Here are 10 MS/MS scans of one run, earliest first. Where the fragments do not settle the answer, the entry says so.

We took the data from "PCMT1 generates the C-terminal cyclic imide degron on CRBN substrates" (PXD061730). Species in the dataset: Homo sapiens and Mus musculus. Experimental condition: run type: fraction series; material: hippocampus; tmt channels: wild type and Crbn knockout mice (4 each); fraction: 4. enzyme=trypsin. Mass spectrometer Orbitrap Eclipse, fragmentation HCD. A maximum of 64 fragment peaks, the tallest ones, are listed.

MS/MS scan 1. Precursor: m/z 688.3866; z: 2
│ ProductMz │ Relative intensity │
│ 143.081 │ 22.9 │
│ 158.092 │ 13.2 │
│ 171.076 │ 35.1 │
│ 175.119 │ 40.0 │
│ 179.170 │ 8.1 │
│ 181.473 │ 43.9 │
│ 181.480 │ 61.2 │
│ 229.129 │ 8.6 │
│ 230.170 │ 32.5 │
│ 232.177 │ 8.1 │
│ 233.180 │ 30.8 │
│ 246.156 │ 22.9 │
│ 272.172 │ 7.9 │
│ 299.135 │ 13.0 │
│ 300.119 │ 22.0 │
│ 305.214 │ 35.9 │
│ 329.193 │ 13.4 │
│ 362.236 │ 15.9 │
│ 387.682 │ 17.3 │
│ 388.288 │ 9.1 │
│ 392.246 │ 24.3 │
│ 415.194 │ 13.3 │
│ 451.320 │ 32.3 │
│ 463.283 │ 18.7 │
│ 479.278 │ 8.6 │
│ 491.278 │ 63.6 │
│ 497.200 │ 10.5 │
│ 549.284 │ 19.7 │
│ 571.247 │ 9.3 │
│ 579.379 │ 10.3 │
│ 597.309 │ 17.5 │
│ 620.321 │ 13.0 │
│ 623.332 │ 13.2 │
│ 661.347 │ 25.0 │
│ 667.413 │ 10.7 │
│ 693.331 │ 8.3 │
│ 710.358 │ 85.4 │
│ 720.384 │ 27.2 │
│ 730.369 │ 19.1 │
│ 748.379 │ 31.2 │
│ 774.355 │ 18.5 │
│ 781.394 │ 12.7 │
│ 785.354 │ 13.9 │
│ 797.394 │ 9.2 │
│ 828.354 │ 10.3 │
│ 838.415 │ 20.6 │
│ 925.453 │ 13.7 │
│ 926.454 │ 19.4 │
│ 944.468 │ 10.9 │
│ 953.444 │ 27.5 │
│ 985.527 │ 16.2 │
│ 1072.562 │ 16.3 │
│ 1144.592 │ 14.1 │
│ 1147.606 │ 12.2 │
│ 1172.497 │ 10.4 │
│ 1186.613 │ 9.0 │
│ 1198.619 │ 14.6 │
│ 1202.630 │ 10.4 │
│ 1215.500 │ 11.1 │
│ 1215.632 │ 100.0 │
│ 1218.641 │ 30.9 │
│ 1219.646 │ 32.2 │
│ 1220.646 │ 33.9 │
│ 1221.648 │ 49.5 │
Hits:
- (tmtpro)-SSGSSSQK(tmtpro) (prob. 80%)
Fragment ions:
mz,ion
451.320,y(1)
579.379,y(2)
392.246,b(1)
479.278,b(2)
623.332,b(4)
710.358,b(5)
797.394,b(6)
925.453,b(7)
305.214,whole tag

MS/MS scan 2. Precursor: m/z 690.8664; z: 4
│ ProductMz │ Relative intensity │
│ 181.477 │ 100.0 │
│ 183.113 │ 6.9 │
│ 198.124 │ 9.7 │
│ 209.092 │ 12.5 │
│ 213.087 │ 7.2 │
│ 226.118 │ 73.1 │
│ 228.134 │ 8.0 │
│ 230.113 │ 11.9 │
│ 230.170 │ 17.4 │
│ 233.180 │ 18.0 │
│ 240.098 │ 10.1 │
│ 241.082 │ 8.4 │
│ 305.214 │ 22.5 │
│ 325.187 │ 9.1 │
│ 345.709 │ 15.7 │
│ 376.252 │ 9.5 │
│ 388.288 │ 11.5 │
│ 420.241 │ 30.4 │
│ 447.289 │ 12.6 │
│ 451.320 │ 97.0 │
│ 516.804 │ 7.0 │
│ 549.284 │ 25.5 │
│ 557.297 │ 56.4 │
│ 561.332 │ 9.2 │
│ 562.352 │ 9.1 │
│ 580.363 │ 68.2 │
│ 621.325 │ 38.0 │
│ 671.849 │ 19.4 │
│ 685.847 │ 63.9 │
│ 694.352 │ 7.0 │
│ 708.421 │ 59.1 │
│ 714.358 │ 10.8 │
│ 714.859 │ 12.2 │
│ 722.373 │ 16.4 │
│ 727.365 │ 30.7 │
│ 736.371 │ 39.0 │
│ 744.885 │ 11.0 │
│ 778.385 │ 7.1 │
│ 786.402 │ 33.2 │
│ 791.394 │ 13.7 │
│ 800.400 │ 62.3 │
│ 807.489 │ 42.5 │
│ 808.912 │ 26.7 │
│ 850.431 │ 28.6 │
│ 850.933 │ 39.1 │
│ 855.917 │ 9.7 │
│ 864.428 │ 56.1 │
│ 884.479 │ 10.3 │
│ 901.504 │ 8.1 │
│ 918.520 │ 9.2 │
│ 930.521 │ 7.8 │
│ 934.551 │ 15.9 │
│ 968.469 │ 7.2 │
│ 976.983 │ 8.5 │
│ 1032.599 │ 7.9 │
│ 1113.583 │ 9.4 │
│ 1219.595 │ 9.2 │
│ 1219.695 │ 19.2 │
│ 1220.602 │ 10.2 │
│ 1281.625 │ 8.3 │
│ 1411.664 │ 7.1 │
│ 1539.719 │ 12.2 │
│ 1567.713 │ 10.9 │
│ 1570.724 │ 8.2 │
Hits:
- (tmtpro)-DEPVRPDQETQQPQVQEK(tmtpro) picked at isotope +1 (prob. 99%)
Chemical formula: C105[13C]14H193N29[15N]4O41
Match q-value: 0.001
Order not shown by the fragments: P3-R5, P6-D7, P13-Q14
Fragment ions:
mz,ion
451.320,y(1)
580.363,y(2)
708.421,y(3)
807.489,y(4)
1032.599,y(6)
516.804,y(6)^2
420.241,b(1)
549.284,b(2)
901.504,b(5)
1113.583,b(7)
557.297,b(7)^2
621.325,b(8)^2
685.847,b(9)^2
736.371,b(10)^2
800.400,b(11)^2
864.428,b(12)^2
976.983,b(14)^2
562.352,y(2)-H2O
345.709,y(3)-H2O^2
918.520,y(5)-NH3
884.479,b(5)-NH3
727.365,b(10)-H2O^2
791.394,b(11)-H2O^2
855.917,b(12)-NH3^2
968.469,b(14)-NH3^2
198.124,internal-QP-CO
213.087,internal-PD
226.118,internal-QP
228.134,internal-QV
230.113,internal-TQ
325.187,internal-PQV
305.214,whole tag

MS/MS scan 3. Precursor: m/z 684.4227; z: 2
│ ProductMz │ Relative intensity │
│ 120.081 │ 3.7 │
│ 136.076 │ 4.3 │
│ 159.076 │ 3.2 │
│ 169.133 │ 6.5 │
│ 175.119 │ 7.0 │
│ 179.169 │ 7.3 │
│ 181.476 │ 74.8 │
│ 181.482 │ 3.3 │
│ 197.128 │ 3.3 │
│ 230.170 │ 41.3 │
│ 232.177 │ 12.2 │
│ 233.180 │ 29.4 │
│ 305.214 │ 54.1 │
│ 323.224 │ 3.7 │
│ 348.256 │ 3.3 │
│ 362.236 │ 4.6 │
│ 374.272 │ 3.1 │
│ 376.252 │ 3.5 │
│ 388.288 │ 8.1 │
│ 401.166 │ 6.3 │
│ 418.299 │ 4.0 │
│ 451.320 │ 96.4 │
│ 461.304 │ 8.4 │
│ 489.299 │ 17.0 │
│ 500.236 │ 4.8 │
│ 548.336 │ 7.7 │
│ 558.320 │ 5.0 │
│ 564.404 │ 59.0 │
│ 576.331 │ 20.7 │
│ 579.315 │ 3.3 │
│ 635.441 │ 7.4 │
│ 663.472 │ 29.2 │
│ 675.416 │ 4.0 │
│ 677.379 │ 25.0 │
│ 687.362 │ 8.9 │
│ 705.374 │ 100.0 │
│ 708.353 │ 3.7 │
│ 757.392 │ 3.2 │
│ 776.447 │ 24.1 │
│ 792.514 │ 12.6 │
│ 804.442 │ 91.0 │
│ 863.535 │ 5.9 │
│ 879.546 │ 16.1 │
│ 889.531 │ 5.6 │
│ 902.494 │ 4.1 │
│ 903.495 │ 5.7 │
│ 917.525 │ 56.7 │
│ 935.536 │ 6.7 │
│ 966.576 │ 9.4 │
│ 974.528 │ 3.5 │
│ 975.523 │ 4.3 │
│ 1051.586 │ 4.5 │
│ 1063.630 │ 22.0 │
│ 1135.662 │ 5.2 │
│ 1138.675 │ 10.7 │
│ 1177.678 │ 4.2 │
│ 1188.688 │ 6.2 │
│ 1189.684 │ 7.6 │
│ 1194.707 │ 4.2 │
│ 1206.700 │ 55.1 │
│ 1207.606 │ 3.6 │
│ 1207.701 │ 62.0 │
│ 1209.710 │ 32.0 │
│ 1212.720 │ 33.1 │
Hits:
- (tmtpro)-PSSEVIK(tmtpro) (prob. 99%)
Chemical formula: C49[13C]14H108N10[15N]4O18
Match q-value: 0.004
Order not shown by the fragments: none
Fragment ions:
mz,ion
451.320,y(1)
564.404,y(2)
663.472,y(3)
792.514,y(4)
879.546,y(5)
966.576,y(6)
489.299,b(2)
576.331,b(3)
705.374,b(4)
804.442,b(5)
917.525,b(6)
558.320,b(3)-H2O
687.362,b(4)-H2O
374.272,a(1)
461.304,a(2)
548.336,a(3)
677.379,a(4)
776.447,a(5)
889.531,a(6)
675.416,precursor-H2O^2
305.214,whole tag

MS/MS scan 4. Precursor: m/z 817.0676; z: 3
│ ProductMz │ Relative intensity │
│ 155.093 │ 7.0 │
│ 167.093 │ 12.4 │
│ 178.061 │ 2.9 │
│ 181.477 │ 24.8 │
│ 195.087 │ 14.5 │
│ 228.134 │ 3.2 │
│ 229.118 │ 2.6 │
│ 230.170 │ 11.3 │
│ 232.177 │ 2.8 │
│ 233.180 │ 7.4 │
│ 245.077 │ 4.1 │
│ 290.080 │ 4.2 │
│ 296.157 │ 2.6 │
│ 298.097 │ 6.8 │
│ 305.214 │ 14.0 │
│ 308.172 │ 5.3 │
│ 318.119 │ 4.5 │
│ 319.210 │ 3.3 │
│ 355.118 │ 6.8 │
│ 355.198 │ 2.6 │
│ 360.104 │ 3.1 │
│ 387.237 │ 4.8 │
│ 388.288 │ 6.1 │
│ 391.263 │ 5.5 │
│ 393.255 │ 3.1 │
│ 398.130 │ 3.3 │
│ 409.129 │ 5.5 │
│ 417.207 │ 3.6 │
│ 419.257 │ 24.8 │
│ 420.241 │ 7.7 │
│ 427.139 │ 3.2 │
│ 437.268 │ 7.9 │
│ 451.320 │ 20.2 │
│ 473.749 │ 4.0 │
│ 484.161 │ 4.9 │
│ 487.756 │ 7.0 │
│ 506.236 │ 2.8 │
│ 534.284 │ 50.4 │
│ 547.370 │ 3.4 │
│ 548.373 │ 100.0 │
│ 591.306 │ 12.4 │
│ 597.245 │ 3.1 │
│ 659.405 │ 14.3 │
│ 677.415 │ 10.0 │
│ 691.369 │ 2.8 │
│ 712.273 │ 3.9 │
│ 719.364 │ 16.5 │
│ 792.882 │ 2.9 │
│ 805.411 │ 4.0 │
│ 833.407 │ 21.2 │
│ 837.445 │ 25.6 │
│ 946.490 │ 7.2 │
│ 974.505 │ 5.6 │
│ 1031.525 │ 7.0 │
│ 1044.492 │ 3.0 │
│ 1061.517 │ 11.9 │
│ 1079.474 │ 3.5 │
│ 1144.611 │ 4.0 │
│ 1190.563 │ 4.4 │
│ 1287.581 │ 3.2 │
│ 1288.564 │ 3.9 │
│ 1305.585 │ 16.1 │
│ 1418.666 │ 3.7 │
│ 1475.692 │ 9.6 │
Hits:
- (tmtpro)-NN(deam)GQNLDEDLGHC(cam)EPK(tmtpro) (prob. 95%)
Chemical formula: C89[13C]14H163N25[15N]4O37S
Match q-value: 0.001
From protein: GrpE protein homolog 1, mitochondrial (Grpel1, Q99LP6)
Order not shown by the fragments: none
Fragment ions:
mz,ion
451.320,y(1)
548.373,y(2)
677.415,y(3)
837.445,y(4)
974.505,y(5)
487.756,y(5)^2
1031.525,y(6)
1144.611,y(7)
419.257,b(1)
534.284,b(2)
591.306,b(3)
719.364,b(4)
833.407,b(5)
946.490,b(6)
1061.517,b(7)
1190.563,b(8)
1305.585,b(9)
1418.666,b(10)
1475.692,b(11)
659.405,y(3)-H2O
1044.492,b(7)-NH3
1287.581,b(9)-H2O
1288.564,b(9)-NH3
391.263,a(1)
691.369,a(4)
805.411,a(5)
167.093,internal-GH-CO
195.087,internal-GH
228.134,internal-NL
229.118,internal-LD
245.077,internal-DE
290.080,internal-C(cam)E
298.097,internal-HC(cam)
308.172,internal-LGH
355.118,internal-GHC(cam)
360.104,internal-DED
409.129,internal-HC(cam)E-H2O
427.139,internal-HC(cam)E
484.161,internal-GHC(cam)E
305.214,whole tag

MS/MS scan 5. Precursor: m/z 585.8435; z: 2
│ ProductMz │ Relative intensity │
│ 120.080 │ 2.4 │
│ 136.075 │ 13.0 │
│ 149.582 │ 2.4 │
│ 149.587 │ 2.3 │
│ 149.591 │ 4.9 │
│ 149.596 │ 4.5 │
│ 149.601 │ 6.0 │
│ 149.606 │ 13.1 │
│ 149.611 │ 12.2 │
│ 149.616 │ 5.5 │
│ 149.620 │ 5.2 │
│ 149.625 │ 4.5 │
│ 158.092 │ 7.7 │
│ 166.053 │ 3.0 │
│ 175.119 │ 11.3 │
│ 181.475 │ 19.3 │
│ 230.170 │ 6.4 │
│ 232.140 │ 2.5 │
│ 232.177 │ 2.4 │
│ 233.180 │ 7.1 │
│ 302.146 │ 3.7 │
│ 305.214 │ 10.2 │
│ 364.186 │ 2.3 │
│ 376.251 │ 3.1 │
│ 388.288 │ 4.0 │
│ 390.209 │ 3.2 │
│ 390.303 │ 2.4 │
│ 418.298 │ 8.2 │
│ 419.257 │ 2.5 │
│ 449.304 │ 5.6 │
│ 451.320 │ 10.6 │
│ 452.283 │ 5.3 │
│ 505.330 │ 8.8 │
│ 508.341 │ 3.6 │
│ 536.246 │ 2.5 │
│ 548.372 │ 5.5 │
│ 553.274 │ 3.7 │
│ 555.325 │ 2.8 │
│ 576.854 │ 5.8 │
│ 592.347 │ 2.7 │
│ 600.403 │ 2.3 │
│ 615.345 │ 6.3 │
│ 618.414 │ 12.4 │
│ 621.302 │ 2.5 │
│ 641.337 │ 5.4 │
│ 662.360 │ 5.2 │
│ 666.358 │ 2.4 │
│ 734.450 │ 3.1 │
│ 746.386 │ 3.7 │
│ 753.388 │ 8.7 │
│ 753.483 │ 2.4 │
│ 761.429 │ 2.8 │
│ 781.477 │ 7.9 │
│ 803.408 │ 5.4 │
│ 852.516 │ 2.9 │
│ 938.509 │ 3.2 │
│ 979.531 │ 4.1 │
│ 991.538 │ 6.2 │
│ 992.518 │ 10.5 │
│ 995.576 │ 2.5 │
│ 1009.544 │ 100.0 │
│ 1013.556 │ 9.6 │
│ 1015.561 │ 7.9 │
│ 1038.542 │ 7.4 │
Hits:
- (tmtpro)-LSLYASGR (prob. 99%)
Chemical formula: C46[13C]7H88N12[15N]2O15
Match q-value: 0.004
Order not shown by the fragments: none
Fragment ions:
mz,ion
175.119,y(1)
232.140,y(2)
390.209,y(4)
553.274,y(5)
666.358,y(6)
753.388,y(7)
418.298,b(1)
505.330,b(2)
618.414,b(3)
781.477,b(4)
852.516,b(5)
158.092,y(1)-NH3
302.146,y(3)-NH3
536.246,y(5)-NH3
600.403,b(3)-H2O
390.303,a(1)
753.483,a(4)
364.186,internal-SLY
136.075,imm(Y)
305.214,whole tag

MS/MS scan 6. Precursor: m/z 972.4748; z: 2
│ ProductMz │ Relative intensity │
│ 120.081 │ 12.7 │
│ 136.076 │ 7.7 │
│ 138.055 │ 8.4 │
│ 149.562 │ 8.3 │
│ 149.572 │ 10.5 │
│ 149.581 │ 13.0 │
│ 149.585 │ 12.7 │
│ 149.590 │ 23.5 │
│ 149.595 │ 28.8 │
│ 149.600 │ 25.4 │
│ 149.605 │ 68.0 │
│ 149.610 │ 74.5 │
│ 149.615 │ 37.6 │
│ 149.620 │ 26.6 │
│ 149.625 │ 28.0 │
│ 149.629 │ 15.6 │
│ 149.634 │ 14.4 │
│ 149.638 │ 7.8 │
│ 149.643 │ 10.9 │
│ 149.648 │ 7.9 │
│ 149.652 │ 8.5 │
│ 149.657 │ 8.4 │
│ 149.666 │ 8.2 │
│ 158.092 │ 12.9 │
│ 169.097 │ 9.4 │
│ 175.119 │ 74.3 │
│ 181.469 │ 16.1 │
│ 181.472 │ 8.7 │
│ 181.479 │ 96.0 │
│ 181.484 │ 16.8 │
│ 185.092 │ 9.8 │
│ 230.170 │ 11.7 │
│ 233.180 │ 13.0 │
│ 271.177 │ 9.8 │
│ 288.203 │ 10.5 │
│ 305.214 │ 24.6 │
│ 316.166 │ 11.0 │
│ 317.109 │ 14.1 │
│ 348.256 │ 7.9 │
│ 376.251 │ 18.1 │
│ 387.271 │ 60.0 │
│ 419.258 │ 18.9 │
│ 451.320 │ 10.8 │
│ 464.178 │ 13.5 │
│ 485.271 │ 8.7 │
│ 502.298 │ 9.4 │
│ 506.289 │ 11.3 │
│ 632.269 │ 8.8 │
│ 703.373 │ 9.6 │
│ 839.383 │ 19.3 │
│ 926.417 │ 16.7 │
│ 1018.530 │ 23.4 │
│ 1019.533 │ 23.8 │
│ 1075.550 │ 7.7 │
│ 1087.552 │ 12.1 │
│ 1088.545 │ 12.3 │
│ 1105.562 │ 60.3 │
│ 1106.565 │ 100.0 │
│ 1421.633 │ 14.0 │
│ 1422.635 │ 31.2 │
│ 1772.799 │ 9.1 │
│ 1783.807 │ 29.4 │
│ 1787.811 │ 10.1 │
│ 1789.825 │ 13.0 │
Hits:
- (tmtpro)-NSW(diox)DSPAFSNDVIR (prob. 90%)
Chemical formula: C78[13C]7H127N21[15N]2O29
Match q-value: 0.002
Order not shown by the fragments: W3-D4, P6-F8, S9-N10
Fragment ions:
mz,ion
175.119,y(1)
288.203,y(2)
387.271,y(3)
502.298,y(4)
703.373,y(6)
1018.530,y(9)
1105.562,y(10)
419.258,b(1)
506.289,b(2)
839.383,b(4)
926.417,b(5)
158.092,y(1)-NH3
271.177,y(2)-NH3
485.271,y(4)-NH3
1087.552,y(10)-H2O
1088.545,y(10)-NH3
1421.633,y(12)-NH3
316.166,internal-PAF
317.109,internal-SND
464.178,internal-FSND
632.269,internal-PAFSND
120.081,imm(F)
305.214,whole tag
1019.533,y(9) isotope

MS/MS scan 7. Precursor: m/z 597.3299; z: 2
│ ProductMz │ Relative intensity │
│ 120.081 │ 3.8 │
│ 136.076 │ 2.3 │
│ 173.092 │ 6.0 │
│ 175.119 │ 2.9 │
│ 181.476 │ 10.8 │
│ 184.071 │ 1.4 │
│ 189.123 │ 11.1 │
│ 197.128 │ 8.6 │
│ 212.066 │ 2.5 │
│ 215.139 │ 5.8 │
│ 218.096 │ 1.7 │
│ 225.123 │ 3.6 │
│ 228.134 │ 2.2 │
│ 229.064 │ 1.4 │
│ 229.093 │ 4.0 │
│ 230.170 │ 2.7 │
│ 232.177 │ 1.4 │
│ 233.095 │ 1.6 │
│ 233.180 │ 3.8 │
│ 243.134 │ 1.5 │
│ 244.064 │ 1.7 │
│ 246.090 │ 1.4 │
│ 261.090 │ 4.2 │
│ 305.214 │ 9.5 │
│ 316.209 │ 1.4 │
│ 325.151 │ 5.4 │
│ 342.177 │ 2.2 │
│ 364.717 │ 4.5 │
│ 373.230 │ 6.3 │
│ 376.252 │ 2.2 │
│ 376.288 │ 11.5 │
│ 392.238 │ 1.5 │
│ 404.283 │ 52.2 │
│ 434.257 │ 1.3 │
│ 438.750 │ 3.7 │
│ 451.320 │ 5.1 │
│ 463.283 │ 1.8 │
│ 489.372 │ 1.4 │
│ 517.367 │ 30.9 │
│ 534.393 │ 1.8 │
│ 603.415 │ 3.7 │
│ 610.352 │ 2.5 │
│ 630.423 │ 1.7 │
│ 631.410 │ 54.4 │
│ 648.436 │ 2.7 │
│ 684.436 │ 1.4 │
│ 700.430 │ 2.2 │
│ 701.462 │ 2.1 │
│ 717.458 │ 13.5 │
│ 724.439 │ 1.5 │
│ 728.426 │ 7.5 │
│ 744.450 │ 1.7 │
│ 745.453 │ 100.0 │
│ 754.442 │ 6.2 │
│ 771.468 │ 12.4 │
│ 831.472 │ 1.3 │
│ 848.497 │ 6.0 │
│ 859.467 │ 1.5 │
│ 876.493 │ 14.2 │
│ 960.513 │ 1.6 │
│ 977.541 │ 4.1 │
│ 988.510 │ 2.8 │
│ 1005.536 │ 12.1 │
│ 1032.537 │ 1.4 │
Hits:
- (tmtpro)-VLNNMEIG (prob. 99%)
Chemical formula: C45[13C]7H89N11[15N]2O16S
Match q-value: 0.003
Order not shown by the fragments: I7-G8
Fragment ions:
mz,ion
189.123,y(2)
404.283,b(1)
517.367,b(2)
631.410,b(3)
745.453,b(4)
876.493,b(5)
1005.536,b(6)
728.426,b(4)-NH3
859.467,b(5)-NH3
988.510,b(6)-NH3
376.288,a(1)
489.372,a(2)
603.415,a(3)
717.458,a(4)
848.497,a(5)
977.541,a(6)
215.139,internal-EI-CO
218.096,internal-NM-CO
225.123,internal-EI-H2O
228.134,internal-LN
229.093,internal-NN
233.095,internal-ME-CO
243.134,internal-EI
246.090,internal-NM
261.090,internal-ME
342.177,internal-LNN
305.214,whole tag

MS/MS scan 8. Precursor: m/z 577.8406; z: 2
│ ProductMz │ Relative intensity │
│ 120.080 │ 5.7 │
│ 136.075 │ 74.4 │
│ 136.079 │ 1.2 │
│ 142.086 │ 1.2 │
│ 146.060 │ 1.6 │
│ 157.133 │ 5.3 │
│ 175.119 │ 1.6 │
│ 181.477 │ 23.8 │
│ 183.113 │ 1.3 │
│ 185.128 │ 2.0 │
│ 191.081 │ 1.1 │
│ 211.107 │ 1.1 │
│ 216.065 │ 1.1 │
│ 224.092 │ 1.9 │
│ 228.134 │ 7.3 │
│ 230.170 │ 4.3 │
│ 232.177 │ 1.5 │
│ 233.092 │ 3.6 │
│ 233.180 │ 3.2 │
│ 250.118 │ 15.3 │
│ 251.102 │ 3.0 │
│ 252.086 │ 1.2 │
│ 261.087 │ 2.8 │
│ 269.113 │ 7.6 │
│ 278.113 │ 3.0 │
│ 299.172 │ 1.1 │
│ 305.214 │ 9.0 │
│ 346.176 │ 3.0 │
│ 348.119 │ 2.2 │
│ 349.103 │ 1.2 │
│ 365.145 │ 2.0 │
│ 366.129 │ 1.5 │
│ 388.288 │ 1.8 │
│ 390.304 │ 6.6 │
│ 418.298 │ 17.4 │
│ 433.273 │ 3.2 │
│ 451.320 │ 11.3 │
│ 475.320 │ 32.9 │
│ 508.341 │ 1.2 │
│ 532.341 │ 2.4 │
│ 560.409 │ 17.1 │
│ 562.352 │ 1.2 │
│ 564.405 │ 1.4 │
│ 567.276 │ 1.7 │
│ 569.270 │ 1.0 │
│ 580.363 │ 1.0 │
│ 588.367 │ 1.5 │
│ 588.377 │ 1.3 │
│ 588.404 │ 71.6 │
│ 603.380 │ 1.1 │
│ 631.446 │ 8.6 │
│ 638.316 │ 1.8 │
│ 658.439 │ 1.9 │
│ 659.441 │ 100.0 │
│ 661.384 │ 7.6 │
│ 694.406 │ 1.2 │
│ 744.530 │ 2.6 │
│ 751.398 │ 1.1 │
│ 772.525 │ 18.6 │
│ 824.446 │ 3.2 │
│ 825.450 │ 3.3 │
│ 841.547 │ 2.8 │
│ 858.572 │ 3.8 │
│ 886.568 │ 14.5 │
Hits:
- (tmtpro)-LGLALNYS (prob. 98%)
Chemical formula: C47[13C]7H88N10[15N]2O15
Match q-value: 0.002
From protein: 14-3-3 protein gamma (YWHAG, P61981)
Order not shown by the fragments: Y7-S8
Fragment ions:
mz,ion
269.113,y(2)
567.276,y(5)
418.298,b(1)
475.320,b(2)
588.404,b(3)
659.441,b(4)
772.525,b(5)
886.568,b(6)
251.102,y(2)-H2O
365.145,y(3)-H2O
366.129,y(3)-NH3
390.304,a(1)
560.409,a(3)
631.446,a(4)
744.530,a(5)
858.572,a(6)
157.133,internal-LA-CO
185.128,internal-LA
228.134,internal-LN
250.118,internal-NY-CO
278.113,internal-NY
299.172,internal-ALN
136.075,imm(Y)
305.214,whole tag

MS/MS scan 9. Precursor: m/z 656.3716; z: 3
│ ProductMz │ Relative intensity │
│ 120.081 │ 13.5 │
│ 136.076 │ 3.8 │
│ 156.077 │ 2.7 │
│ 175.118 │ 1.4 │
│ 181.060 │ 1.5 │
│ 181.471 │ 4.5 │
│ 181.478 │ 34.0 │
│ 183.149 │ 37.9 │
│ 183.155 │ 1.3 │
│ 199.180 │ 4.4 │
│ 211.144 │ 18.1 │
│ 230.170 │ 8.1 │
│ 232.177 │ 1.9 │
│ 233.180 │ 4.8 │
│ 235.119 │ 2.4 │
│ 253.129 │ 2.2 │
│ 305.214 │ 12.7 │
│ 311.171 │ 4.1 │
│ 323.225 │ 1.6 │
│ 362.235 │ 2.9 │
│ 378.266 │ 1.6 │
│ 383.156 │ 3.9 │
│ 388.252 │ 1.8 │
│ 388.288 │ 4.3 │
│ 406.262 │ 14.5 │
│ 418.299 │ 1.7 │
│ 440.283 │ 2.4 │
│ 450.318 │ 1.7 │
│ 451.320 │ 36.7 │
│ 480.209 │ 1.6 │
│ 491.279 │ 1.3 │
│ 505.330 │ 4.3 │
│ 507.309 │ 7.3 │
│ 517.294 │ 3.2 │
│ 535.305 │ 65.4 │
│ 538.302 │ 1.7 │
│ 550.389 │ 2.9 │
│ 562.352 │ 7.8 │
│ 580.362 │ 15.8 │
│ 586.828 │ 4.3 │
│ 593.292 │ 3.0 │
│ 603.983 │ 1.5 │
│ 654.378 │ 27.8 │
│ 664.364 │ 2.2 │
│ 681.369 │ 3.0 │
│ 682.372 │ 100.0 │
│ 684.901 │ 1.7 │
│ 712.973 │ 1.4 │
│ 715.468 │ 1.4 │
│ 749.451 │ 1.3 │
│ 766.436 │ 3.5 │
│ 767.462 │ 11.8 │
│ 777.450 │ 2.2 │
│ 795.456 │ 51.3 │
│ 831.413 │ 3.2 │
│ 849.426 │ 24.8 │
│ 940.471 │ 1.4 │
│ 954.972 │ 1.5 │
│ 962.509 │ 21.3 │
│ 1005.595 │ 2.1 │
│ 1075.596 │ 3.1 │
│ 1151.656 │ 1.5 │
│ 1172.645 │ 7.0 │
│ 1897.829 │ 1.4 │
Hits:
- (tmtpro)-TEFIPLLD(-h2o)GDEK(tmtpro) (prob. 45%)
- (tmtpro)-TEFIPLLDGD(-h2o)EK(tmtpro) (prob. 45%)
From protein: Microtubule-associated protein 4 (Map4, P27546)
Fragment ions, taking the likeliest candidate:
mz,ion
451.320,y(1)
580.362,y(2)
849.426,y(5)
962.509,y(6)
1075.596,y(7)
538.302,y(7)^2
1172.645,y(8)
586.828,y(8)^2
406.262,b(1)
535.305,b(2)
682.372,b(3)
795.456,b(4)
1005.595,b(6)
562.352,y(2)-H2O
831.413,y(5)-H2O
517.294,b(2)-H2O
664.364,b(3)-H2O
777.450,b(4)-H2O
378.266,a(1)
507.309,a(2)
654.378,a(3)
767.462,a(4)
183.149,internal-IP-CO
211.144,internal-IP
383.156,internal-LD(-h2o)GD
593.292,internal-PLLD(-h2o)GD
120.081,imm(F)
305.214,whole tag

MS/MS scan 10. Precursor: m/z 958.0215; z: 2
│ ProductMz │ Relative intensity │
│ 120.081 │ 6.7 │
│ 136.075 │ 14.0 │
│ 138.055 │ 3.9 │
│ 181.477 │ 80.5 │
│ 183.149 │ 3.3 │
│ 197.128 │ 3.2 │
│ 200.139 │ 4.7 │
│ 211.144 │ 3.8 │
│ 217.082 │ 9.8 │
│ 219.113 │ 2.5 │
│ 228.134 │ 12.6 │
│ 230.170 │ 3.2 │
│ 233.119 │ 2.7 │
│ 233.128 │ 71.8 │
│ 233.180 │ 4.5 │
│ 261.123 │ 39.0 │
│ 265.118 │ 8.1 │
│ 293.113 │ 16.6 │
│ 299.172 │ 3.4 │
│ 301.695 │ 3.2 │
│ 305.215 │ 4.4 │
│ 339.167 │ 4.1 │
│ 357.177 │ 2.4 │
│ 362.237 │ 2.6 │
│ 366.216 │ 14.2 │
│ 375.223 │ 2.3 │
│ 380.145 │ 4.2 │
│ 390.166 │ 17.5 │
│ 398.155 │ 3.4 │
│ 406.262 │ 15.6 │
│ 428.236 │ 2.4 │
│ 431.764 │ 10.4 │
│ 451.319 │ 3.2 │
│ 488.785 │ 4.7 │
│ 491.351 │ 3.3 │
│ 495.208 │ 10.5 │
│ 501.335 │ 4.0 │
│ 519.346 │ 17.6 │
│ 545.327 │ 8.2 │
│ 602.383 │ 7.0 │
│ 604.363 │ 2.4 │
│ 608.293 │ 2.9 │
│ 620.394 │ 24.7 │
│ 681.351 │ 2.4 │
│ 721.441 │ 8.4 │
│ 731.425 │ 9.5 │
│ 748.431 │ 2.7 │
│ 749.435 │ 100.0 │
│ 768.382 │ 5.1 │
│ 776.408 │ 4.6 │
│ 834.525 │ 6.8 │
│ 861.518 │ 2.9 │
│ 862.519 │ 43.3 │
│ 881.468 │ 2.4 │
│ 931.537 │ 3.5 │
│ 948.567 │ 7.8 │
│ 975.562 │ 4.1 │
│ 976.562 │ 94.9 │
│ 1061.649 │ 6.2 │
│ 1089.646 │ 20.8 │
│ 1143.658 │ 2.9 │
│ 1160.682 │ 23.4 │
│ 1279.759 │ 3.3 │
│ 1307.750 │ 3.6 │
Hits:
- (tmtpro)-TLTEINIAFLPYES (prob. 99%)
Chemical formula: C83[13C]7H140N16[15N]2O27
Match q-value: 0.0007
From protein: Syntaxin-binding protein 1 (STXBP1, P61764)
Order not shown by the fragments: Y12-S14
Fragment ions:
mz,ion
398.155,y(3)
495.208,y(4)
608.293,y(5)
406.262,b(1)
519.346,b(2)
620.394,b(3)
749.435,b(4)
862.519,b(5)
976.562,b(6)
1089.646,b(7)
1160.682,b(8)
1307.750,b(9)
217.082,y(2)-H2O
380.145,y(3)-H2O
501.335,b(2)-H2O
602.383,b(3)-H2O
731.425,b(4)-H2O
1143.658,b(8)-NH3
491.351,a(2)
721.441,a(4)
834.525,a(5)
948.567,a(6)
1061.649,a(7)
1279.759,a(9)
183.149,internal-LP-CO
200.139,internal-IN-CO
211.144,internal-LP
219.113,internal-AF
228.134,internal-IN
233.128,internal-PY-CO
261.123,internal-PY
265.118,internal-YE-CO
293.113,internal-YE
299.172,internal-NIA
339.167,internal-EIN-H2O
357.177,internal-EIN
390.166,internal-PYE
120.081,imm(F)
136.075,imm(Y)
305.215,whole tag